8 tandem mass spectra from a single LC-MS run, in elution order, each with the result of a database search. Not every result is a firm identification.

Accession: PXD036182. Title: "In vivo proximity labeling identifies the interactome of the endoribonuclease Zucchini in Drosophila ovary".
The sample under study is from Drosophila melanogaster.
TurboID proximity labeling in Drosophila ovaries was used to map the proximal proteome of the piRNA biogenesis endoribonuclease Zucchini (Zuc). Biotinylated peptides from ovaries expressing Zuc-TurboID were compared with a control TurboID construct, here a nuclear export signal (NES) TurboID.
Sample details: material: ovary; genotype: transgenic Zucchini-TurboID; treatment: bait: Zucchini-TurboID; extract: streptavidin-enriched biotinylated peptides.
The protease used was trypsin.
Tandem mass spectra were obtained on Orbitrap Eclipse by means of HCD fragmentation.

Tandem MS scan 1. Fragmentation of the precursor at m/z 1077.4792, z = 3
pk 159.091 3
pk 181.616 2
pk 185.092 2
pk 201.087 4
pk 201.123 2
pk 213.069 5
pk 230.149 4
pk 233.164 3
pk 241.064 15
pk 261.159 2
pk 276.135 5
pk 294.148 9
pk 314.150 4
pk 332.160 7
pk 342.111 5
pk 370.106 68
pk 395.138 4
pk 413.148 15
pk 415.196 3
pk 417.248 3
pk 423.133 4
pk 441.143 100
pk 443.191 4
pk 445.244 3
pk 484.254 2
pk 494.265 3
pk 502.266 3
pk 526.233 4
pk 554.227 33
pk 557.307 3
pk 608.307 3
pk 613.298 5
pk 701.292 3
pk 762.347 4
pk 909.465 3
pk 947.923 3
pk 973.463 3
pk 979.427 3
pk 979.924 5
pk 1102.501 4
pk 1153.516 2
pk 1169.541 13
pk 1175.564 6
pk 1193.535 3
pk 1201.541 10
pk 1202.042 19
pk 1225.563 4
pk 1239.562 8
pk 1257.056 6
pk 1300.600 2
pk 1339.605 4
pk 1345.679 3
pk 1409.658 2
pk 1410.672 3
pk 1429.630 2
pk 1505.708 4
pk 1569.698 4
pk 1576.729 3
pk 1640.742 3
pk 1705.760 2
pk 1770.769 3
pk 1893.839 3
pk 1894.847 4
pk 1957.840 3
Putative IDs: {"C[Pyro-carbamidomethyl]PEALFQPSFLGMEAC[Carbamidomethyl]GIHETTYNSIM[Oxidation]K": 0.75}
Measured neutral mass: 3229.416 Da
Interpreted peaks:
294.148 → y2
494.265 → y4
608.307 → y5
973.463 → y8
1102.501 → y9
1239.562 → y10
1409.658 → y12
1569.698 → y13
1640.742 → y14
1957.840 → y17
979.427 → y17²⁺
1201.541 → y21²⁺
241.064 → b2
370.106 → b3
441.143 → b4
554.227 → b5
701.292 → b6
230.149 → y2-CH4SO
276.135 → y2-H2O
909.465 → y8-CH4SO
1175.564 → y10-CH4SO
1345.679 → y12-CH4SO
1505.708 → y13-CH4SO
1576.729 → y14-CH4SO
1893.839 → y17-CH4SO
1169.541 → y21-CH4SO²⁺
1257.056 → y22-NH3²⁺
423.133 → b4-H2O
213.069 → a2
342.111 → a3
413.148 → a4
526.233 → a5
185.092 → PS internal
201.087 → EA internal
201.123 → SI internal
233.164 → LF-CO internal
261.159 → LF internal
314.150 → PSF-H2O internal
332.160 → PSF internal
445.244 → PSFL internal
502.266 → PSFLG internal
979.924 → y17²⁺ iso1
1202.042 → y21²⁺ iso1
1410.672 → y12 iso1
1894.847 → y17-CH4SO iso1

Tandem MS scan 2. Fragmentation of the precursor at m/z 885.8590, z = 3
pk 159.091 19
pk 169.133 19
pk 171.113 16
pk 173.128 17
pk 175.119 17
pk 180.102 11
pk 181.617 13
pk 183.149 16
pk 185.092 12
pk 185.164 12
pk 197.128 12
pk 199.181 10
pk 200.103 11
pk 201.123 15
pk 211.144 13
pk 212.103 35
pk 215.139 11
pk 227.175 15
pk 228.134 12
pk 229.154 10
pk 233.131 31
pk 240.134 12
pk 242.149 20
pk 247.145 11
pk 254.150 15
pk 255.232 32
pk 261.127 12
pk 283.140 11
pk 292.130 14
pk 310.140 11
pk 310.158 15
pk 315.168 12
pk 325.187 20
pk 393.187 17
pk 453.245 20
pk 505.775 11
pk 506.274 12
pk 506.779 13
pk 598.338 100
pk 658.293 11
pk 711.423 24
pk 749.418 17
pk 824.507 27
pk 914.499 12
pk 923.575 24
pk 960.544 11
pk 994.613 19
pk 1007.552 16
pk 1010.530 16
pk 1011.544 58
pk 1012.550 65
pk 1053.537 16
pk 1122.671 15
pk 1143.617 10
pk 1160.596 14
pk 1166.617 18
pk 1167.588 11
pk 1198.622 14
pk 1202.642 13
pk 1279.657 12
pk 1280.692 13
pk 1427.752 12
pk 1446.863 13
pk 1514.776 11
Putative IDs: {"LLSGVTIAQGGVLPNIQAVLLPKK[Biotin]": 0.25, "LLSGVTIAQGGVLPNIQAVLLPK[Biotin]K": 0.15}
The doubt is over which residue is modified.
Measured neutral mass: 2654.555 Da
Interpreted peaks, assuming the first:
598.338 → y3
711.423 → y4
824.507 → y5
923.575 → y6
994.613 → y7
1122.671 → y8
1446.863 → y11
227.175 → b2
199.181 → a2
325.187 → LPN internal
453.245 → PNIQ internal

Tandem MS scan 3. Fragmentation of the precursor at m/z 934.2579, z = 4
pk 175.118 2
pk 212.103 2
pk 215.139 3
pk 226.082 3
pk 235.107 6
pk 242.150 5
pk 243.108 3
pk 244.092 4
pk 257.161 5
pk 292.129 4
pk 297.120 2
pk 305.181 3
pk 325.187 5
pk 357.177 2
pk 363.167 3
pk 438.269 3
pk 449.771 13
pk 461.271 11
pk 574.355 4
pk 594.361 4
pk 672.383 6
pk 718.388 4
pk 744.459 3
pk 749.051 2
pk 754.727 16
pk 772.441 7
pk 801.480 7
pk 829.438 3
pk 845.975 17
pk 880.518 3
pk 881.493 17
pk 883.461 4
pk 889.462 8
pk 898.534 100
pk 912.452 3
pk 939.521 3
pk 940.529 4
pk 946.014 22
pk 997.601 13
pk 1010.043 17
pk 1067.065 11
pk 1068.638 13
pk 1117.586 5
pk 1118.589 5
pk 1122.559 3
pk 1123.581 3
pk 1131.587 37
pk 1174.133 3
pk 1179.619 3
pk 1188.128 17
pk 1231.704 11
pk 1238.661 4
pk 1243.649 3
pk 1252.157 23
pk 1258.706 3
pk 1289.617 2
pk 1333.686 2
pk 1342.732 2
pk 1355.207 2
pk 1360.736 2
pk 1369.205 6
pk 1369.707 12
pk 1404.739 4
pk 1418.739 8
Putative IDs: {"ITC[Carbamidomethyl]RPIFSRIVSLFAEQNELQYAVPGGLIGVGTK": 0.99}
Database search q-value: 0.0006; Measured neutral mass: 3733.002 Da; Stretches of unproven order: I1-T2, C3-V11, S12-L13, G27-L28, G30-V31, G32-K34
Interpreted peaks:
305.181 → y3
461.271 → y5
574.355 → y6
744.459 → y8
801.480 → y9
898.534 → y10
449.771 → y10²⁺
997.601 → y11
1068.638 → y12
1231.704 → y13
215.139 → b2
672.383 → b11²⁺
772.441 → b13²⁺
845.975 → b14²⁺
881.493 → b15²⁺
946.014 → b16²⁺
1010.043 → b17²⁺
1067.065 → b18²⁺
754.727 → b19³⁺
1188.128 → b20²⁺
1252.157 → b21²⁺
1333.686 → b22²⁺
889.462 → b22³⁺
1369.205 → b23²⁺
1418.739 → b24²⁺
880.518 → y10-H2O
1342.732 → y14-NH3
1179.619 → b20-NH3²⁺
1243.649 → b21-NH3²⁺
212.103 → PGG internal
226.082 → NE-H2O internal
235.107 → FS internal
242.150 → LQ internal
243.108 → QN internal
244.092 → NE internal
292.129 → QY internal
325.187 → AVPG internal
357.177 → NEL internal
363.167 → QYA internal
438.269 → PGGLI internal
1369.707 → b23²⁺ iso1

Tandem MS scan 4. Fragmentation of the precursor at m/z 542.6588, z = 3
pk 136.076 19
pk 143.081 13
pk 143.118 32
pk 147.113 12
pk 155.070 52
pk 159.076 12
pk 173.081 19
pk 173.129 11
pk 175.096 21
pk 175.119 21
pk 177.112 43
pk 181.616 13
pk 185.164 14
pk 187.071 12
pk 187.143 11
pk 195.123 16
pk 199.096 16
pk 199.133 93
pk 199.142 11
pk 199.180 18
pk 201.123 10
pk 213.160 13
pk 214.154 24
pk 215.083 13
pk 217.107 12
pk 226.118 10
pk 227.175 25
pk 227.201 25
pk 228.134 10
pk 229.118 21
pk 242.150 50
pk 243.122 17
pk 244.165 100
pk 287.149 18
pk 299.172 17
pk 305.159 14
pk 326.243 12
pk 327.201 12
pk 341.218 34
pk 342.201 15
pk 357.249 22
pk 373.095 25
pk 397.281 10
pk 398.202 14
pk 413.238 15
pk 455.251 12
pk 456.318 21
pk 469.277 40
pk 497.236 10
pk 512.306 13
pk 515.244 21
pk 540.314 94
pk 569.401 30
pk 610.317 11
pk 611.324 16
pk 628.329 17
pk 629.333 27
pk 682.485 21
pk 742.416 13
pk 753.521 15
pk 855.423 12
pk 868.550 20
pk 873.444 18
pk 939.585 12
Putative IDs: {"[Carbamidomethyl]-LAVQAFADALLVIPK": 0.75}
Measured neutral mass: 1624.955 Da
Interpreted peaks:
147.113 → y1
244.165 → y2
357.249 → y3
456.318 → y4
569.401 → y5
682.485 → y6
753.521 → y7
868.550 → y8
939.585 → y9
242.150 → b2
341.218 → b3
469.277 → b4
540.314 → b5
873.444 → b8
143.118 → a1
214.154 → a2
299.172 → AVQ internal
326.243 → LLV internal
397.281 → ALLV internal
413.238 → DALL internal

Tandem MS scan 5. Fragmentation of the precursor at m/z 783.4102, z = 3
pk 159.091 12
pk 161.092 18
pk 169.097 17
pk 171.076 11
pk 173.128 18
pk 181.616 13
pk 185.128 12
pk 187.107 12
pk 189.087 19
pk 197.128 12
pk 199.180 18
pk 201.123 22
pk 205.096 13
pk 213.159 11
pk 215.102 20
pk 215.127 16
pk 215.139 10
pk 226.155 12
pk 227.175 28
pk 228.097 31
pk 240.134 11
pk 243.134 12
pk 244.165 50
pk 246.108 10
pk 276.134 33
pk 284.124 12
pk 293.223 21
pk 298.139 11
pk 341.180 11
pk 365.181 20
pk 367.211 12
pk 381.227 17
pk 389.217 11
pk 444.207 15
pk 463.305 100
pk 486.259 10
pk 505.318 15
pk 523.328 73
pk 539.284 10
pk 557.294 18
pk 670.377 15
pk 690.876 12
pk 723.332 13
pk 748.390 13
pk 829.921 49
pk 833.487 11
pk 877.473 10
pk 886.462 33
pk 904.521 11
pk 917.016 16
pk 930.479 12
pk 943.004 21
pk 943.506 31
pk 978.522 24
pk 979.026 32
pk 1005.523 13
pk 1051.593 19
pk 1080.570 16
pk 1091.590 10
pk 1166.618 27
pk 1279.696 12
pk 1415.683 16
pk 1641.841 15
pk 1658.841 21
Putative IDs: {"STGFALIYDTLDFAKK[Carbamidomethyl]FEPK": 0.35, "STGFALIYDTLDFAK[Carbamidomethyl]KFEPK": 0.35}
The doubt is over which residue is modified.
Measured neutral mass: 2347.209 Da
Interpreted peaks, assuming the first:
244.165 → y2
187.107 → y3²⁺
833.487 → y6
904.521 → y7
1051.593 → y8
1166.618 → y9
1279.696 → y10
690.876 → y11²⁺
748.390 → y12²⁺
1658.841 → y13
829.921 → y13²⁺
886.462 → y14²⁺
943.004 → y15²⁺
978.522 → y16²⁺
1080.570 → y18²⁺
189.087 → b2
246.108 → b3
226.155 → y2-H2O
171.076 → b2-H2O
228.097 → b3-H2O
161.092 → a2
276.134 → GFA internal
389.217 → GFAL internal
943.506 → y15²⁺ iso1
979.026 → y16²⁺ iso1

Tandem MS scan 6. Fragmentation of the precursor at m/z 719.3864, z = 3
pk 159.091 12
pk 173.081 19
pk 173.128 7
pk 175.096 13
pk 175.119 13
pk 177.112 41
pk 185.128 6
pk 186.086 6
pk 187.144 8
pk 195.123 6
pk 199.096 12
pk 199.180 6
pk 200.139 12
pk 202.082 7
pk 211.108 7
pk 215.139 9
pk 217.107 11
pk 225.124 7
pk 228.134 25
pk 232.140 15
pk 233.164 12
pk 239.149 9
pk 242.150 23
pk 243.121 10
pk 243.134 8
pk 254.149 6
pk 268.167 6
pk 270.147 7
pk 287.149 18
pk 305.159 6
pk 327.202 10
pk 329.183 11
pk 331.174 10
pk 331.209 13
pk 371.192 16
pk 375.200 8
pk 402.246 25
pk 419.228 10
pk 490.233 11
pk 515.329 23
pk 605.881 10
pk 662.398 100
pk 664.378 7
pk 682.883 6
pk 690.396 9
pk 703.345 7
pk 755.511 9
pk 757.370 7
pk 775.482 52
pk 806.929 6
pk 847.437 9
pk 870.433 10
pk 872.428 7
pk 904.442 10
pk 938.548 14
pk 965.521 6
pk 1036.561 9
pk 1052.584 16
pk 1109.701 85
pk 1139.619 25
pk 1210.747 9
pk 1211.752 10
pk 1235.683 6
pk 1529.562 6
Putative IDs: {"IQELASDFLSNYIFLAVGR": 0.99}
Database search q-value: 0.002; Measured neutral mass: 2155.137 Da; Stretches of unproven order: I1-Q2, L4-D7
Interpreted peaks:
175.119 → y1
232.140 → y2
331.209 → y3
402.246 → y4
515.329 → y5
662.398 → y6
775.482 → y7
938.548 → y8
1052.584 → y9
1139.619 → y10
242.150 → b2
371.192 → b3
757.370 → b7
904.442 → b8
1235.683 → y11-NH3
225.124 → b2-NH3
228.134 → AVG internal

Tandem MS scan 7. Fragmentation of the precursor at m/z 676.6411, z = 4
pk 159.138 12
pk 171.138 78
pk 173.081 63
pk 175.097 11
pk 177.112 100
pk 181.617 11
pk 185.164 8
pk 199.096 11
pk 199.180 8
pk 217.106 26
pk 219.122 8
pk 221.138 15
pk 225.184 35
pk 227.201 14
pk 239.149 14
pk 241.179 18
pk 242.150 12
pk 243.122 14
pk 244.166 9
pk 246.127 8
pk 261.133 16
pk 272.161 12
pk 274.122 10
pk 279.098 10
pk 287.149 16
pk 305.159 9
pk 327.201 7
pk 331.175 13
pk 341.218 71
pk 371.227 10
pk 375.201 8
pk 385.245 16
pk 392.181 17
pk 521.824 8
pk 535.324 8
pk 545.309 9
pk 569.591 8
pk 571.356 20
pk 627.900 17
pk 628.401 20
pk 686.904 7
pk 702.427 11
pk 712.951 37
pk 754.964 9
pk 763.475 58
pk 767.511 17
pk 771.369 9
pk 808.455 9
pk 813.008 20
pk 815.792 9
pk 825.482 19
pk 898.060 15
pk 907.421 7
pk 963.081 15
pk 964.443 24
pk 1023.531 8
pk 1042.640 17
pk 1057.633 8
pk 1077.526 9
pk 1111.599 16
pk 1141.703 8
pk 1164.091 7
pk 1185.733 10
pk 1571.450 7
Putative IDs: {"YDLLC[Carbamidomethyl]LEGLVTGLLVFQGKLKPPK picked at isotope +2": 0.99}
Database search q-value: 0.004; Measured neutral mass: 2702.535 Da (M+2 peak); Stretches of unproven order: Y1-D2, L4-E7, G12-L13, F16-Q17, G18-K21, P23-K24
Interpreted peaks:
244.166 → y2
341.218 → y3
767.511 → y7
1042.640 → y9
521.824 → y9²⁺
1141.703 → y10
571.356 → y10²⁺
627.900 → y11²⁺
712.951 → y13²⁺
763.475 → y14²⁺
813.008 → y15²⁺
898.060 → y17²⁺
279.098 → b2
392.181 → b3
907.421 → b7
964.443 → b8
1077.526 → b9
754.964 → y14-NH3²⁺
272.161 → TGL internal
371.227 → GLVT internal
375.201 → VFQ internal
385.245 → TGLL internal
628.401 → y11²⁺ iso1

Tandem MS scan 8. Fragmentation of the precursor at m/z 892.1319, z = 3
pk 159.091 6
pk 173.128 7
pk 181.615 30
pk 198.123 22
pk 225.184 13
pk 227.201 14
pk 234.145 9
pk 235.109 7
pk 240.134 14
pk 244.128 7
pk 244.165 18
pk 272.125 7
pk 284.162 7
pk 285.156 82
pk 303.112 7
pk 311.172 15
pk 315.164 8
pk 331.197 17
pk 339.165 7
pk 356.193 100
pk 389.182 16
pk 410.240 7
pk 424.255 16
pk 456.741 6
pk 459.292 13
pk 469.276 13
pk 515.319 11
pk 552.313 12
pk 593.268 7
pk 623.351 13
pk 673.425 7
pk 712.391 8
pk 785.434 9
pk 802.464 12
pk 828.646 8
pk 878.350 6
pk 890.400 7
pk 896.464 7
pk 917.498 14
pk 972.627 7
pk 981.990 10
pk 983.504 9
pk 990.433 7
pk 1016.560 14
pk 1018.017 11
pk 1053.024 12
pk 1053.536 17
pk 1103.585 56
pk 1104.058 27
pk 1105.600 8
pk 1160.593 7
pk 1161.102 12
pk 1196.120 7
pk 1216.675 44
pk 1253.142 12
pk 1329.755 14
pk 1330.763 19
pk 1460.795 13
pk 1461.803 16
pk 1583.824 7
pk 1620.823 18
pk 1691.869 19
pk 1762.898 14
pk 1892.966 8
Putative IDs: {"[Carbamidomethyl]-INALTAAAEAAC[Carbamidomethyl]MILSVDETIKSPK": 0.75}
Measured neutral mass: 2673.374 Da
Interpreted peaks:
244.165 → y2
331.197 → y3
459.292 → y4
673.425 → y6
802.464 → y7
917.498 → y8
1016.560 → y9
1103.585 → y10
1216.675 → y11
1329.755 → y12
1460.795 → y13
1620.823 → y14
1691.869 → y15
1762.898 → y16
981.990 → y18²⁺
1053.024 → y20²⁺
285.156 → b2
356.193 → b3
469.276 → b4
712.391 → b7
983.504 → b10
785.434 → y7-NH3
339.165 → b3-NH3
552.313 → b5-H2O
623.351 → b6-H2O
244.128 → TAA internal
272.125 → AAE internal
303.112 → AAC[Carbamidomethyl] internal
315.164 → TAAA internal
1330.763 → y12 iso1
1461.803 → y13 iso1